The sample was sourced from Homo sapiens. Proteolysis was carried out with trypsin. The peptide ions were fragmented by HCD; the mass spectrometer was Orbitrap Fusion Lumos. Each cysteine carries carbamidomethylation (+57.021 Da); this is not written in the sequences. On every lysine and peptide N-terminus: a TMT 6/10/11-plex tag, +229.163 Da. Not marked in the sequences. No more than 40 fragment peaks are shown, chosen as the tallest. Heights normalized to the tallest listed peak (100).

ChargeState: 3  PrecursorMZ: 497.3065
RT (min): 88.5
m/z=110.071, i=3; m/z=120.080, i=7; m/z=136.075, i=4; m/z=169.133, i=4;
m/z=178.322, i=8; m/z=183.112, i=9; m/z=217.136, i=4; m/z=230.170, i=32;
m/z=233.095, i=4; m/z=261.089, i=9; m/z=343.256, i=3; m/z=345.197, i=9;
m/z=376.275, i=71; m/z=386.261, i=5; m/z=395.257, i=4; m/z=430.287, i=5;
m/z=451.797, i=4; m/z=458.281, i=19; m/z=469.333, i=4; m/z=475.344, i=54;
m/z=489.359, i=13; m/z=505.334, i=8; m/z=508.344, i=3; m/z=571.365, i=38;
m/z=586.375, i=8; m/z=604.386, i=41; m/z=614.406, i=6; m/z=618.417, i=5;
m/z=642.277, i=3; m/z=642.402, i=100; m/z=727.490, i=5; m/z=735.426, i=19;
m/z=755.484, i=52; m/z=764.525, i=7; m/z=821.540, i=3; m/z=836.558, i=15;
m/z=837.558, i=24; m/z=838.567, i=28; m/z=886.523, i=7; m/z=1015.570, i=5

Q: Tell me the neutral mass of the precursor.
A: The neutral mass is 1488.898 Da, from (m/z − 1.00728) × 3.

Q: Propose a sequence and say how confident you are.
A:
- DILALMEVK [99%]

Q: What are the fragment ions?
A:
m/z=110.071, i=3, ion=?; m/z=120.080, i=7, ion=?; m/z=136.075, i=4, ion=?; m/z=169.133, i=4, ion=?;
m/z=178.322, i=8, ion=?; m/z=183.112, i=9, ion=?; m/z=217.136, i=4, ion=?; m/z=230.170, i=32, ion=whole tag;
m/z=233.095, i=4, ion=int. ME-CO; m/z=261.089, i=9, ion=int. ME; m/z=343.256, i=3, ion=?; m/z=345.197, i=9, ion=b_1;
m/z=376.275, i=71, ion=y_1; m/z=386.261, i=5, ion=?; m/z=395.257, i=4, ion=?; m/z=430.287, i=5, ion=a_2;
m/z=451.797, i=4, ion=?; m/z=458.281, i=19, ion=b_2; m/z=469.333, i=4, ion=?; m/z=475.344, i=54, ion=y_2;
m/z=489.359, i=13, ion=?; m/z=505.334, i=8, ion=?; m/z=508.344, i=3, ion=?; m/z=571.365, i=38, ion=b_3;
m/z=586.375, i=8, ion=y_3-H2O; m/z=604.386, i=41, ion=y_3; m/z=614.406, i=6, ion=a_4; m/z=618.417, i=5, ion=?;
m/z=642.277, i=3, ion=?; m/z=642.402, i=100, ion=b_4; m/z=727.490, i=5, ion=a_5; m/z=735.426, i=19, ion=y_4;
m/z=755.484, i=52, ion=b_5; m/z=764.525, i=7, ion=?; m/z=821.540, i=3, ion=?; m/z=836.558, i=15, ion=?;
m/z=837.558, i=24, ion=?; m/z=838.567, i=28, ion=?; m/z=886.523, i=7, ion=b_6; m/z=1015.570, i=5, ion=b_7

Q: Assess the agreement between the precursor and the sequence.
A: The expected m/z is 497.3070, making the error -1.0 ppm.

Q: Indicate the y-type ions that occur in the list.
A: y1, y2, y3 and y4.